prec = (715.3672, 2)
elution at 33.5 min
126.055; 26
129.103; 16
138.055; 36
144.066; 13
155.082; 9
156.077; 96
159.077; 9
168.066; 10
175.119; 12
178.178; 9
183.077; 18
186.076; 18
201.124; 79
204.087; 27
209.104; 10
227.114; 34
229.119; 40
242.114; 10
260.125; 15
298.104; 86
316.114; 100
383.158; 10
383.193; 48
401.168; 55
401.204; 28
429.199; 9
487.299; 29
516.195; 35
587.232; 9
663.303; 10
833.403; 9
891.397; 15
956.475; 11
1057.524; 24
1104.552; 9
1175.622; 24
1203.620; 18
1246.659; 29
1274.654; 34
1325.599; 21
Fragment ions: 156.077 is y1, 227.114 is y2, 956.475 is y8, 1057.524 is y9, 159.077 is b2, 260.125 is b3, 1104.552 is b10, 1203.620 is b11, 1274.654 is b12, 209.104 is y2-H2O, 242.114 is b3-H2O, 1175.622 is a11, 1246.659 is a12
Top hit: TGTLTQNRMTVAH (confidence 99%)
Mods: none; Mass error: +3.8 ppm; Matched intensity: 29%; Backbone bonds with an ion: 7 of 12; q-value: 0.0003; Specificity: one end was not made by the enzyme; Order not fixed by the main ion series: T1-G2, Q6-T10

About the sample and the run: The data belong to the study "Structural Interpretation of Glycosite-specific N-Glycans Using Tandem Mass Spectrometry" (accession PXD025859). Experimental condition: organism: Mus musculus; material: brain; treatment: sialidase. Cleavage enzyme: trypsin. The instrument in this experiment was Orbitrap Fusion Lumos; ions were fragmented by HCD.